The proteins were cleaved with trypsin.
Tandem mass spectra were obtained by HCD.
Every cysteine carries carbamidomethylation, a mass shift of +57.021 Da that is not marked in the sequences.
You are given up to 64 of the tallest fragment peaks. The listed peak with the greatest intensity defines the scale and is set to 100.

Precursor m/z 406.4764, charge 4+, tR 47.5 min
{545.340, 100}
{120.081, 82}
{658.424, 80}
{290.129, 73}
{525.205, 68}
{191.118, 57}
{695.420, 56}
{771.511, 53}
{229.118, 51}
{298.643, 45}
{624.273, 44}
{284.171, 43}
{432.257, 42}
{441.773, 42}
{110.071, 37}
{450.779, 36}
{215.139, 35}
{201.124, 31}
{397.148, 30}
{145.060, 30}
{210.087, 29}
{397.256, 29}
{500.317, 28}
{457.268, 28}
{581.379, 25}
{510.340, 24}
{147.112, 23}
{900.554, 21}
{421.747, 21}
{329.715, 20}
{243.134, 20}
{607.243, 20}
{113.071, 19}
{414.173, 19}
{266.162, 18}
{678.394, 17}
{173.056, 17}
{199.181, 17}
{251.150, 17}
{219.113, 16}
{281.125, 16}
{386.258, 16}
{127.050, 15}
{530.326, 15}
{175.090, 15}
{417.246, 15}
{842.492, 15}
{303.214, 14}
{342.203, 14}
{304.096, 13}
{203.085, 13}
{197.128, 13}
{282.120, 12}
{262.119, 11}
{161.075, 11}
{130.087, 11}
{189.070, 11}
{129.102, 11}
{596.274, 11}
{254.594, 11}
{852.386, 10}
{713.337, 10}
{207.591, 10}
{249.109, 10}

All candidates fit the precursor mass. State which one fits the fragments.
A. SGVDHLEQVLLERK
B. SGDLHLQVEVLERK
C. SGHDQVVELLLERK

SGHDQVVELLLERK, choice C. Matched ions (b and y): 7 for A, 5 for B and 17 for C.

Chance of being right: 99%
Fragment ions:
110.071 immonium H
127.050 b2-H2O
129.102 y1-H2O
130.087 y1-NH3
145.060 b2
147.112 y1
201.124 int. VE-CO
215.139 int. EL-CO
229.118 int. VE
243.134 int. EL
254.594 b5-NH3²⁺
282.120 b3
303.214 y2
329.715 y5²⁺
342.203 int. VEL
386.258 y6²⁺
397.148 b4
432.257 y3
441.773 y7-H2O²⁺
450.779 y7²⁺
500.317 y8²⁺
525.205 b5
545.340 y4
607.243 b6-NH3
624.273 b6
658.424 y5
771.511 y6
852.386 b8
900.554 y7
Likely interfering peptide: DGMAFNALIHK, 3+, precursor 406.21. Ions: b2 173.056, y2 284.171, b3 304.096, y3 397.256, y4 510.340, y5 581.379, y6 695.420, y7 842.492